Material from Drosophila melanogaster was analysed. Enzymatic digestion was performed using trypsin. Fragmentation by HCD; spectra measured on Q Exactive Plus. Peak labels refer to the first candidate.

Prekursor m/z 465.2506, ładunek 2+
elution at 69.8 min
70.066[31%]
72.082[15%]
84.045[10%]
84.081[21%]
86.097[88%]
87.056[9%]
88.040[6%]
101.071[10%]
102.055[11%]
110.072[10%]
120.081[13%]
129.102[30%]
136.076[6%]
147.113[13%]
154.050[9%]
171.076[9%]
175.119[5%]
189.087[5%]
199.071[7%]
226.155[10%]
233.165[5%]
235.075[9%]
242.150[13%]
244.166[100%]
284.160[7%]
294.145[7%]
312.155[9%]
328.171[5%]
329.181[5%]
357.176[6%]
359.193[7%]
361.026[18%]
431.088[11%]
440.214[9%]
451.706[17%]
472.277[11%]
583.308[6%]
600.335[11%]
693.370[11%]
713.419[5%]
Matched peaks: 147.11: y1 +K | 244.17: y2 +P | 359.19: y3 +D | 472.28: y4 +L | 600.34: y5 +Q | 713.42: y6 +I | 129.10: y1-H2O | 226.16: y2-H2O | 583.31: y5-NH3 | 199.07: b2-H2O | 312.16: b3-H2O | 440.21: b4-H2O | 102.06: a1 | 189.09: a2 | 242.15: int(IQ) | 329.18: int(SIQ) | 357.18: int(QLD) | 70.07: imm P | 84.05: imm E-H2O | 84.08: imm K-NH3 | 86.10: imm L/I | 88.04: imm D | 101.07: imm Q
Best candidate: ESIQLDPK [99%]
Modified residues: none
Molecular formula: C40H68N10O15
Share of listed intensity explained: 72%
Cleavages seen: 6 of 7
Protein: Golgi complex-localized glycoprotein 1, isoform B (Glg1, M9PIG4)
Protein positions: 737-744
Precursor neutral mass: 928.487 Da
Residues whose order the peaks leave open: E1-S2